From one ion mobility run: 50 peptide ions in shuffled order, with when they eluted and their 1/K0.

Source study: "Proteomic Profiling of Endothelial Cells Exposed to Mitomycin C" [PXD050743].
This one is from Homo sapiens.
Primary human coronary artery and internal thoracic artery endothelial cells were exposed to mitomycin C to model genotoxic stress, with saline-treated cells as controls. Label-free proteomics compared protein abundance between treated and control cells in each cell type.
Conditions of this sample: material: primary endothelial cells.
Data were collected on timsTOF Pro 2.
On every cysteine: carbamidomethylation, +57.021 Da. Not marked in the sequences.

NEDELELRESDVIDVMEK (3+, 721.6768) RT 43.3 min; 1/K0 = 0.877
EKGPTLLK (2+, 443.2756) RT 11.4 min; 1/K0 = 0.794
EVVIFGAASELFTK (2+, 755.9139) RT 58.0 min; 1/K0 = 1.008
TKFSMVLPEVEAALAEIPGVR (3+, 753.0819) RT 61.7 min; 1/K0 = 1.011
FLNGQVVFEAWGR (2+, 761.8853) RT 52.7 min; 1/K0 = 1.020
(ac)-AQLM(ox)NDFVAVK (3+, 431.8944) RT 22.3 min; 1/K0 = 0.760
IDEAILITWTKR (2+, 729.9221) RT 43.3 min; 1/K0 = 1.061
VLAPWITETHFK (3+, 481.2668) RT 41.4 min; 1/K0 = 0.797
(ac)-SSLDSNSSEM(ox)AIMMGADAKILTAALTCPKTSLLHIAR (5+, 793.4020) RT 58.0 min; 1/K0 = 1.012
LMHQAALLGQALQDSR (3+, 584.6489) RT 33.1 min; 1/K0 = 0.888
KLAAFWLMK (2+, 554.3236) RT 43.5 min; 1/K0 = 0.881
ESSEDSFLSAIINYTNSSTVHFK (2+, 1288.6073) RT 60.6 min; 1/K0 = 1.467
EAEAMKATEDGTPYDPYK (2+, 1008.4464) RT 19.0 min; 1/K0 = 1.202
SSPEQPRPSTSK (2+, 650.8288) RT 6.0 min; 1/K0 = 0.925
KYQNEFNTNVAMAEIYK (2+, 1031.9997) RT 35.2 min; 1/K0 = 1.174
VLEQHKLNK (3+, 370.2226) RT 6.3 min; 1/K0 = 0.703
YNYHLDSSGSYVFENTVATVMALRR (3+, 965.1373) RT 57.3 min; 1/K0 = 1.113
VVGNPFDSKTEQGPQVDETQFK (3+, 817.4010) RT 30.0 min; 1/K0 = 0.936
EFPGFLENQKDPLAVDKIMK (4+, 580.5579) RT 49.2 min; 1/K0 = 0.865
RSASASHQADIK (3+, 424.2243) RT 5.3 min; 1/K0 = 0.780
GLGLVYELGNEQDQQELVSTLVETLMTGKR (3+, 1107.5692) RT 63.3 min; 1/K0 = 1.162
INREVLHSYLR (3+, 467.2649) RT 17.9 min; 1/K0 = 0.807
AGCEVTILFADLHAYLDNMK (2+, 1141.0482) RT 62.2 min; 1/K0 = 1.403
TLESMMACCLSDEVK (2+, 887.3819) RT 44.8 min; 1/K0 = 1.078
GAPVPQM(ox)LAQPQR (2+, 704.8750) RT 25.4 min; 1/K0 = 0.997
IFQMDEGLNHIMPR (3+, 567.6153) RT 42.5 min; 1/K0 = 0.868
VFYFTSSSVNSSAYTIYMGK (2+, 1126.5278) RT 51.0 min; 1/K0 = 1.251
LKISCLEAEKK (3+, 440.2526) RT 13.6 min; 1/K0 = 0.744
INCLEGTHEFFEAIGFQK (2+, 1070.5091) RT 52.1 min; 1/K0 = 1.245
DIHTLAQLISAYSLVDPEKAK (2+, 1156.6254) RT 60.3 min; 1/K0 = 1.351
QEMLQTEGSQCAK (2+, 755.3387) RT 10.9 min; 1/K0 = 0.993
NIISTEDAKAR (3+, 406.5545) RT 14.5 min; 1/K0 = 0.711
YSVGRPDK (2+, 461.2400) RT 21.6 min; 1/K0 = 0.778
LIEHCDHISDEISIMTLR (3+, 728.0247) RT 40.2 min; 1/K0 = 0.919
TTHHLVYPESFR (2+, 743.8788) RT 17.0 min; 1/K0 = 1.014
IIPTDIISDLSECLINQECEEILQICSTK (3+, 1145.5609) RT 64.0 min; 1/K0 = 1.135
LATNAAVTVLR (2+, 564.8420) RT 26.7 min; 1/K0 = 0.871
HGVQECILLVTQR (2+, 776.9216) RT 30.5 min; 1/K0 = 1.035
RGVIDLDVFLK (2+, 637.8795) RT 51.9 min; 1/K0 = 0.940
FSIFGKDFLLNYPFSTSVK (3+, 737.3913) RT 60.8 min; 1/K0 = 0.986
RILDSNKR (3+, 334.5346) RT 5.8 min; 1/K0 = 0.673
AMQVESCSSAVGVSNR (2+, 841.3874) RT 15.5 min; 1/K0 = 1.050
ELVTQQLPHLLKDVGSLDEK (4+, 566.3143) RT 50.0 min; 1/K0 = 0.833
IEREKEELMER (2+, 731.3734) RT 9.1 min; 1/K0 = 0.981
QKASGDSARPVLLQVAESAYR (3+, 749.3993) RT 36.3 min; 1/K0 = 0.908
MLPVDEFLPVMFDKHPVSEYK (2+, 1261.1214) RT 58.1 min; 1/K0 = 1.330
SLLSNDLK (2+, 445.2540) RT 21.7 min; 1/K0 = 0.794
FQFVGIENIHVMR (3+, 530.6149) RT 47.6 min; 1/K0 = 0.846
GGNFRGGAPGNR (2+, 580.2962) RT 10.7 min; 1/K0 = 0.901
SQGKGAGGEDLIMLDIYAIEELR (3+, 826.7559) RT 61.2 min; 1/K0 = 1.063